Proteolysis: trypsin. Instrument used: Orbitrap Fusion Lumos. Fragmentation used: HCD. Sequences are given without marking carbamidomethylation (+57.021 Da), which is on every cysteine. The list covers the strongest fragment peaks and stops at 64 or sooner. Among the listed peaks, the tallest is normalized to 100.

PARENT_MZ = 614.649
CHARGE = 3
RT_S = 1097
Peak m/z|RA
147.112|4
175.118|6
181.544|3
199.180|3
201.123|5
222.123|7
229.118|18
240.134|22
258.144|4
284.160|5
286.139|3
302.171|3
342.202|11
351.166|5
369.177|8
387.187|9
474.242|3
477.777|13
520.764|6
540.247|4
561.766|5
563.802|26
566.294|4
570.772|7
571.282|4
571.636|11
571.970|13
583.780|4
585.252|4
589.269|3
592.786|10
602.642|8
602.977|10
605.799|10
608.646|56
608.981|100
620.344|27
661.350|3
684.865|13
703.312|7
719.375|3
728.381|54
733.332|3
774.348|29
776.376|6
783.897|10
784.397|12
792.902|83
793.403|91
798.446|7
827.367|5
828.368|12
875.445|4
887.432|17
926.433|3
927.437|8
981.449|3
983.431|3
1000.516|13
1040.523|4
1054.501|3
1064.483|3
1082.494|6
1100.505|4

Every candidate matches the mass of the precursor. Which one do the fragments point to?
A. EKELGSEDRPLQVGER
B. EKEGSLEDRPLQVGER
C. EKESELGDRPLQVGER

Answer: C
The b and y ion matches total 8 for A, 8 for B and 11 for C.

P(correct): 99%
Peak identities:
175.118 y1+
240.134 b2-H2O+
258.144 b2+
286.139 int. LGD
369.177 b3-H2O+
387.187 b3+
477.777 y8++
563.802 y10++
571.282 b10++
571.636 y15+++
571.970 y15+++ isotope
585.252 b5-H2O+
608.646 precursor-H2O+++
608.981 precursor-H2O+++ isotope
620.344 y11++
684.865 y12++
719.375 y13-H2O++
728.381 y13++
783.897 y14-H2O++
784.397 y14-H2O++ isotope
792.902 y14++
793.403 y14++ isotope
798.446 y7+